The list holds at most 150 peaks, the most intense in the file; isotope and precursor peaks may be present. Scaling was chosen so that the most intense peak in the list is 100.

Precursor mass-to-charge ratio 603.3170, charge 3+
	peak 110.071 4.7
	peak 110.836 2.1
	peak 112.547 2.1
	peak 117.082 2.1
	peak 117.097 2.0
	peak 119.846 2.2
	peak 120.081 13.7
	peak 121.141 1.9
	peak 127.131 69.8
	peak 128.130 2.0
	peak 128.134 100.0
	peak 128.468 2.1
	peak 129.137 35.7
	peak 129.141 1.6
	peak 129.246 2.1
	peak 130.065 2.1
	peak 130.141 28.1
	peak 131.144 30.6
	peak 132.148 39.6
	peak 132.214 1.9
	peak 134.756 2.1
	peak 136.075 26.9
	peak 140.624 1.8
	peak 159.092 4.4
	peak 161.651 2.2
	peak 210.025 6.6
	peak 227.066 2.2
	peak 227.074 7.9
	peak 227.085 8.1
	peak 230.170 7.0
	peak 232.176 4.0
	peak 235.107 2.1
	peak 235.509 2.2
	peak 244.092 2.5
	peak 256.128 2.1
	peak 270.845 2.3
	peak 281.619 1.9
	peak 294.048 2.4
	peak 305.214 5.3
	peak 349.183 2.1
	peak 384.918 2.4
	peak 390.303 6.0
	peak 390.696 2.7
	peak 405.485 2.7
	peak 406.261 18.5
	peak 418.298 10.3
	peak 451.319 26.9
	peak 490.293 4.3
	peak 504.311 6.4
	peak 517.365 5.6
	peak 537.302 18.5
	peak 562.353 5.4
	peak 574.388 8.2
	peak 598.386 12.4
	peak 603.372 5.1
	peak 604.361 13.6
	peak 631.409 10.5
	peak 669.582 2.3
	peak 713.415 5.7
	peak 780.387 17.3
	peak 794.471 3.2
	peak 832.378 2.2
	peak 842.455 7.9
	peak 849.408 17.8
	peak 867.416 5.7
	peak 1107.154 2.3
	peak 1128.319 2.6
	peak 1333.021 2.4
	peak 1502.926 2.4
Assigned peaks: 451.319 y1, 598.386 y2, 713.415 y3, 842.455 y4, 406.261 b1, 537.302 b2, 780.387 b4, 867.416 b5, 849.408 b5-H2O, 244.092 QD internal, 120.081 imm(F), 305.214 tag ion, 127.131 reporter, 128.130 reporter, 128.134 reporter, 129.137 reporter, 129.141 reporter, 130.141 reporter, 131.144 reporter, 132.148 reporter
Best hit: [+304.2071]-TMQDSVEDFK[+304.2071]
Estimated probability: 99%
Mods: a TMTpro tag on the N-terminus and a TMTpro tag on K10
Chemical formula: C66[13C]14H128N14[15N]4O26S
Calculated mass: 1806.9319 Da
Backbone bonds with an ion: 8 of 9
Observed mass: 1806.929 Da
Order not shown by the fragments: Q3-D4

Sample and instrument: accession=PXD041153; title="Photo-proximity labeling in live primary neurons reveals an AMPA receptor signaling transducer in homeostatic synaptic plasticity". Sample: Rattus norvegicus. Photo-proximity labeling with antibody-conjugated flavin photocatalysts was used in live primary rat neurons to biotinylate and recover proteins near the GluA1 subunit of AMPA receptors. Enriched proteins were quantified by TMT multiplexed proteomics to find interactors, leading to a calcium sensor involved in homeostatic plasticity. Recorded for this sample: material: primary neurons. Protein digestion was performed with trypsin. Spectra from Orbitrap Exploris 480. These are deconvoluted peaks, so an ion of higher charge, the precursor included, can appear at its 1+ m/z.